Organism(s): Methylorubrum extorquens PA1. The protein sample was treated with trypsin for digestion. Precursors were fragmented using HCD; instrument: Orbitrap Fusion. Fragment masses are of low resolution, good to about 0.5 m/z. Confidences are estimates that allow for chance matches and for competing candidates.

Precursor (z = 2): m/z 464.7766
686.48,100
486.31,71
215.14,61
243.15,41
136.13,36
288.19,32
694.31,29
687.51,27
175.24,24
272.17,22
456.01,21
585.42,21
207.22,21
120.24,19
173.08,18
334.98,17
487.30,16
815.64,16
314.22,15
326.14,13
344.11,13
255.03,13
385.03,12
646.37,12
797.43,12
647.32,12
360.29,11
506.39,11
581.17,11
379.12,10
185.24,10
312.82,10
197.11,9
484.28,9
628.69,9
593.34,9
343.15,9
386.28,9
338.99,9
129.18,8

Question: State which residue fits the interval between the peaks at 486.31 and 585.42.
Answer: A residue mass of 99.07, that of valine (V), matches the observed gap of 99.11.

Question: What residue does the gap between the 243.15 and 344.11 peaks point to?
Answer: Observed 100.96, residue mass 101.05, matched to threonine (T).

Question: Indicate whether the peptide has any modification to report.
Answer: None to report.

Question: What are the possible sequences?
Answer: IETVTIPR
How sure: firm
Could also be: none

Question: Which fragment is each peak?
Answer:
mz,ion
175.24,y1
215.14,a2
243.15,b2
272.17,y2
326.14,b3-18
344.11,b3
456.01,prec-18(2+)
486.31,y4
487.30,y4 iso1
585.42,y5
686.48,y6
687.51,y6 iso1
797.43,y7-18

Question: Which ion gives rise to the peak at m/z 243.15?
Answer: It is b2 at m/z 243.15: the first 2 residues (IE), charge 1+.

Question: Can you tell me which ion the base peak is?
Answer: That's y6 at m/z 686.48, in other words the last 6 residues (TVTIPR), charge 1+.

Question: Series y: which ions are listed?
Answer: y1, y2, y4, y5 and y6.